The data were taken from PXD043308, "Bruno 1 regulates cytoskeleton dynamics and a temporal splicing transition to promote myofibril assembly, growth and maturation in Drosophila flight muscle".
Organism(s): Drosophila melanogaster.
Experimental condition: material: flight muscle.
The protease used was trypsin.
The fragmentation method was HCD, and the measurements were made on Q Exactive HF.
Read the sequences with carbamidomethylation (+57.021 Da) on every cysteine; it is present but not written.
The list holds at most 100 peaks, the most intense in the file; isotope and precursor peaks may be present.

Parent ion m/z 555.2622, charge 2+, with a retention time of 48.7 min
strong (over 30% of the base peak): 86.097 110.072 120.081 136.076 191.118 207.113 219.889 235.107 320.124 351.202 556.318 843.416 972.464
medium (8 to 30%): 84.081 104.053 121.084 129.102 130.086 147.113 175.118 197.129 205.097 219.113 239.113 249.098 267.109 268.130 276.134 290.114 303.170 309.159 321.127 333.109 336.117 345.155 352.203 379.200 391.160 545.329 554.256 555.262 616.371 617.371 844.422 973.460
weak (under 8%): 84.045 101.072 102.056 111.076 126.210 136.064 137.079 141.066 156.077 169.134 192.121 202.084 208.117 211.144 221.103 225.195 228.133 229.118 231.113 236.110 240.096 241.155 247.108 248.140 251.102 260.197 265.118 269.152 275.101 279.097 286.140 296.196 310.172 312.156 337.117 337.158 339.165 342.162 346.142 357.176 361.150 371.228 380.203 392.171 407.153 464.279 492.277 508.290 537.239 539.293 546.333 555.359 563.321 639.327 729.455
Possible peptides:
- HEGFMGLYR (probable, 95%)
Chemical formula: C50H72N14O13S
Calculated mass: 1108.5124 Da
Mass error: -2.3 ppm
Intensity explained: 40%
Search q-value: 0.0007
Observed mass: 1108.510 Da
Order not fixed by the main ion series: G3-F4, G6-Y8
Peak identities: H immonium at 110.072, F immonium at 120.081, Y immonium at 136.076, L/I immonium at 86.097, y7 at 843.416, y8 at 972.464, b2 at 267.109, y1 at 175.118, y7 13C at 844.422, precursor++ at 555.262, b2-H2O at 249.098, a2 at 239.113, y8 13C at 973.460, M immonium at 104.053, F immonium 13C at 121.084, y5 at 639.327, Y immonium 13C at 137.079, E-H2O immonium at 84.045, E immonium at 102.056, y4 at 508.290, H immonium 13C at 111.076